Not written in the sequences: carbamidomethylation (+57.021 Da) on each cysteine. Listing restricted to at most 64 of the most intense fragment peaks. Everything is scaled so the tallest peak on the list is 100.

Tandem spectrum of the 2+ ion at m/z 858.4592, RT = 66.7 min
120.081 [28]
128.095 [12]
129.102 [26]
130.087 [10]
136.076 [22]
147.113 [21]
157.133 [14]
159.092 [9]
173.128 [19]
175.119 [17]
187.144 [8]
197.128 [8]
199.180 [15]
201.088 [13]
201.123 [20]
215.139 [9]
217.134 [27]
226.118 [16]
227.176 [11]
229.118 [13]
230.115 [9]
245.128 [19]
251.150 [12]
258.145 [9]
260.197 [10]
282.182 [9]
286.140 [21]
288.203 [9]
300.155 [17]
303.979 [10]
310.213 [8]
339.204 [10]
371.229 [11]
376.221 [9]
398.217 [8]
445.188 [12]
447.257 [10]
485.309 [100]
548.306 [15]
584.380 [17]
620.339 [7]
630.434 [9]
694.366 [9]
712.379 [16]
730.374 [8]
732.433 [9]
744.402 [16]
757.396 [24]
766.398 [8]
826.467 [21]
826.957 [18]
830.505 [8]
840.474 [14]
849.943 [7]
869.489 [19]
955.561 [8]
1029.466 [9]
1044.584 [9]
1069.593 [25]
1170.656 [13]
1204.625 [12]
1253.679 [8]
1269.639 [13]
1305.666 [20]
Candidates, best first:
#1 VEGLM[+15.9949]TTVHAITATQK	99%
Molecular formula: C73H126N20O25S
Calculated monoisotopic mass: 1714.8924 Da
Matched intensity: 31%
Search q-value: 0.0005
Protein match: Glyceraldehyde-3-phosphate dehydrogenase (GAPDH, P04406)
Position in protein: 171-186
Observed mass: 1714.904 Da
Explained peaks:
mz,ion
147.113,y1
376.221,y3
447.257,y4
548.306,y5
732.433,y7
869.489,y8
1069.593,y10
1170.656,y11
744.402,y14(2+)
229.118,b2
286.140,b3
1269.639,b12
129.102,y1-H2O
130.087,y1-NH3
712.379,b14-H2O(2+)
201.123,a2
258.145,a3
849.943,parent-NH3(2+)
300.155,int(EGL)

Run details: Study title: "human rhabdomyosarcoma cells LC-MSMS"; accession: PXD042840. Organism(s): Homo sapiens. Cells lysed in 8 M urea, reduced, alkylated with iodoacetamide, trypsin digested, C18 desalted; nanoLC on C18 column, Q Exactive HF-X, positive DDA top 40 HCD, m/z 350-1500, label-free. Experimental condition: run type: blank. Proteins were proteolysed with trypsin. Tandem mass spectra were obtained by HCD.